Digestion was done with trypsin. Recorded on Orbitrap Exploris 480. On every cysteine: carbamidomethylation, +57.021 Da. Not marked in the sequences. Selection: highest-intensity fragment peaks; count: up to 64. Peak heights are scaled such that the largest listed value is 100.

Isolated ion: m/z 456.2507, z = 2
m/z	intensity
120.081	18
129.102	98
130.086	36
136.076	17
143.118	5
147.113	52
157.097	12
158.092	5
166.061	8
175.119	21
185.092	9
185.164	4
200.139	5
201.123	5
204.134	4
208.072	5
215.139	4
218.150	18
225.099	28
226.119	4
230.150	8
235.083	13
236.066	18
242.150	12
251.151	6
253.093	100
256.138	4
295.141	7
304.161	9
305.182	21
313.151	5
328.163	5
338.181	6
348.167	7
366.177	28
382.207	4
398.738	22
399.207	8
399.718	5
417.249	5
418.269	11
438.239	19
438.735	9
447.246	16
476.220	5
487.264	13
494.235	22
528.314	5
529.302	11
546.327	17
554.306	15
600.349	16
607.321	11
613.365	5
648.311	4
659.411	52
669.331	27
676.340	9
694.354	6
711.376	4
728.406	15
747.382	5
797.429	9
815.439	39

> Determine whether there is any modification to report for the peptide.
Nope.

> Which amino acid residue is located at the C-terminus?
The residue is lysine (K).

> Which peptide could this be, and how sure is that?
DHLQLSAK (0.99)

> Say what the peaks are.
y1-H2O 129.102, y1-NH3 130.086, y1 147.113, y2-H2O 200.139, y2-NH3 201.123, y2 218.150, a2 225.099, b2-H2O 235.083, internal-LQ 242.150, internal-HL 251.151, b2 253.093, b5²⁺ 304.161, y3 305.182, a3 338.181, b3-H2O 348.167, b3 366.177, y7²⁺ 398.738, y4 418.269, parent-H2O²⁺ 447.246, b4 494.235, y5-H2O 528.314, y5-NH3 529.302, y5 546.327, b5 607.321, y6 659.411, b6-H2O 676.340, b6 694.354, b7-H2O 747.382

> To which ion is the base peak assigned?
The signal at m/z 253.093 is annotated b2: the first 2 residues (DH), charge 1+.

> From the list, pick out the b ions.
b2, b3, b4, b5 and b6.

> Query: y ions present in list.
y1, y2, y3, y4, y5, y6 and y7.